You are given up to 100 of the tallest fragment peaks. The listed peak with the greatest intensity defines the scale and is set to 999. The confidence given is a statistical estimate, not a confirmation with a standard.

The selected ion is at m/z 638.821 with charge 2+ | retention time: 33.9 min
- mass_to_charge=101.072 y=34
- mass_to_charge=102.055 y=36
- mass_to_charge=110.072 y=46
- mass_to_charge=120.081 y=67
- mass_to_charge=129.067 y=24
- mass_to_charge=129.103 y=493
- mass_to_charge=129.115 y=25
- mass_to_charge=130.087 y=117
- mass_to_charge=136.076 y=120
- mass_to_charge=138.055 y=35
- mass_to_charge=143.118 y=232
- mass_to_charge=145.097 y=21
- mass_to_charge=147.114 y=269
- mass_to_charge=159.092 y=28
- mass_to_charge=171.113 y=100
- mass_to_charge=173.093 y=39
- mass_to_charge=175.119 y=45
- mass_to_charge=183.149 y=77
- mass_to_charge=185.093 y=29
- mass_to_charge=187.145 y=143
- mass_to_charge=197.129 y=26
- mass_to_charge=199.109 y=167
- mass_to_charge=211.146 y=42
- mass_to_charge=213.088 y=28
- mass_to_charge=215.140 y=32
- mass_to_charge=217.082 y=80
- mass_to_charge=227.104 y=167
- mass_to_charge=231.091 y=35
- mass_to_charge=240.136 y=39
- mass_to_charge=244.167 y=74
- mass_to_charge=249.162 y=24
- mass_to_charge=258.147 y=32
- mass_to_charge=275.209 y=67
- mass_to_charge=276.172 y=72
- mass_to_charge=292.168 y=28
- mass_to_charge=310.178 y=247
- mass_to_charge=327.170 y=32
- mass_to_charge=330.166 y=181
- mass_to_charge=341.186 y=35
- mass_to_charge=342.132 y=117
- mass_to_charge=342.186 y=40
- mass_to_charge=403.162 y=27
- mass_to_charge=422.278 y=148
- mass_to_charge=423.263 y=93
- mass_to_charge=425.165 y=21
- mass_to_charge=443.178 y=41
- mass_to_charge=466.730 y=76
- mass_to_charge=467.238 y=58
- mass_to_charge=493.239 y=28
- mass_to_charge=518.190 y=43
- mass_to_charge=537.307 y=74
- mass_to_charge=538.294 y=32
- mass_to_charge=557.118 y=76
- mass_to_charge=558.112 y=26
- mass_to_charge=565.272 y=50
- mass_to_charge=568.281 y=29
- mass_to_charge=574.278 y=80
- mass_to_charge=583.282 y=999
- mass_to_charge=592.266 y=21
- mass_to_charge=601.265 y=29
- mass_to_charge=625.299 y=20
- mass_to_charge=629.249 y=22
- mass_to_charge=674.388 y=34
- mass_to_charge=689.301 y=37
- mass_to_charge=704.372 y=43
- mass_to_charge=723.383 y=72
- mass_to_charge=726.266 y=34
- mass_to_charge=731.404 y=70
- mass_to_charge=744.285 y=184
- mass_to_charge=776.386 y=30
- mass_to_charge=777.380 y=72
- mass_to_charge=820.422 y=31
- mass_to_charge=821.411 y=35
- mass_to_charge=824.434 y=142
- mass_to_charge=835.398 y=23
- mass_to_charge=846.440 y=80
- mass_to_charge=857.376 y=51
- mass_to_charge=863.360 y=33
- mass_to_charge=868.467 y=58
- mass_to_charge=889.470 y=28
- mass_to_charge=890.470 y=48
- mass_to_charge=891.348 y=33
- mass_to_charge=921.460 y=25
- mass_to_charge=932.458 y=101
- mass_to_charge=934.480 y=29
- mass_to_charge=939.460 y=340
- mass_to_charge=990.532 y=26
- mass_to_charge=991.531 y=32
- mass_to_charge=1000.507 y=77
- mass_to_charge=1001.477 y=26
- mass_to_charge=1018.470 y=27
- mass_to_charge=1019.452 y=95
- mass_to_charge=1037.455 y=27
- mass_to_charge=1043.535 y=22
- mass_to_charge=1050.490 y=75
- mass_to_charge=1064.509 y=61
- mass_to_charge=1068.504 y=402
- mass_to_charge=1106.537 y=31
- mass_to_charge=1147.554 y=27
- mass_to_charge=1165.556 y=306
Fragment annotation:
147.114: y1
244.167: y2
704.372: y6
835.398: y7
932.458: y8
466.730: y8²⁺
1106.537: y10
171.113: b2
258.147: b3
129.103: y1-H2O
130.087: y1-NH3
868.467: y8-CH4SO
1001.477: y9-H2O
240.136: b3-H2O
327.170: b4-H2O
143.118: a2
102.055: imm. E
Ranked matches:
* GISSPMLM[Oxidation]EAPK (confidence 0.85)
* something else (confidence 0.15)
Mods: oxidation on M8
Bond coverage: 7 of 11
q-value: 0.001
Protein: Mitochondrial 2-oxodicarboxylate carrier 2 (ODC2, Q99297)
Protein positions: 81-92
Precursor neutral mass: 1275.627 Da
Order taken from the database: G1-I2, L7-A10

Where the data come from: The biological material was derived from Saccharomyces cerevisiae. Recorded for this sample: material: mitochondria; genotype: fmp40 deletion; method: Orbitrap Exploris 480, DDA positive mode. Digestion of the proteins employed trypsin. The method of fragmentation was HCD.